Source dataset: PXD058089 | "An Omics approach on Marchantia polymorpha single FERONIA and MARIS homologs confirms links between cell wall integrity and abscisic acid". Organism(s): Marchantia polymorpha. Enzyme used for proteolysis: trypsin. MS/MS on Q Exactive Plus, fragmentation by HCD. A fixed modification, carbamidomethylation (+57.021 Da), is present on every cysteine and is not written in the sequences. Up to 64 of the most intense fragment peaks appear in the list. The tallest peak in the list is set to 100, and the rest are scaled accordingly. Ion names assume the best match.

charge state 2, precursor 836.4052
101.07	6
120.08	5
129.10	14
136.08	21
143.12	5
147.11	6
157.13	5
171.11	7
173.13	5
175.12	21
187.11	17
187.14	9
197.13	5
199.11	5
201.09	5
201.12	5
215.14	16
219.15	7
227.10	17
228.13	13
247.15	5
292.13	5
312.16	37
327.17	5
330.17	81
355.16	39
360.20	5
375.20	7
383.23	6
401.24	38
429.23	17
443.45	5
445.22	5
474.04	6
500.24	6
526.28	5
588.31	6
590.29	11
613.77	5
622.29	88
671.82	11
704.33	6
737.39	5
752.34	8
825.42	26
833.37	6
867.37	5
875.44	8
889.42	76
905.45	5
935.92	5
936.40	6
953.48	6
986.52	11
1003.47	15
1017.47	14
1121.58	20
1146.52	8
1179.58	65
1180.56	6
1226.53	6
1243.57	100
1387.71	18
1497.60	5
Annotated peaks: y12 (1243.57) | y12++ (622.29) | b3 (330.17) | y9 (889.42) | y12-CH4SO (1179.58) | internal PEQ (355.16) | a4 (401.24) | b3-H2O (312.16) | y9-CH4SO (825.42) | y1 (175.12) | b4 (429.23) | internal PE (227.10) | b2 (215.14) | y10 (1017.47) | internal GGL (228.13) | y13++ (671.82) | y12-CH4SO++ (590.29) | a2 (187.14) | y11 (1146.52) | internal GL (171.11) | Q immonium (101.07) | y6 (588.31) | y10-CH4SO (953.48) | b5 (526.28) | internal GL-CO (143.12) | y9++ (445.22) | y12-NH3++ (613.77) | internal PE-CO (199.11) | b2-H2O (197.13)
Sequence: LTDVPEQPGM(ox)ADGGLR
Certainty: near certain
Formula: C69H114N20O26S
Matched intensity: 73%
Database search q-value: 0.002
Source protein: non-specific serine/threonine protein kinase (AXG93_2587s1380, A0A176WSA1)
Residues: 502-517
Organism: Marchantia polymorpha
Precursor neutral mass: 1670.796 Da
Residues the ladder does not order: L1-T2, P8-M10, A11-L15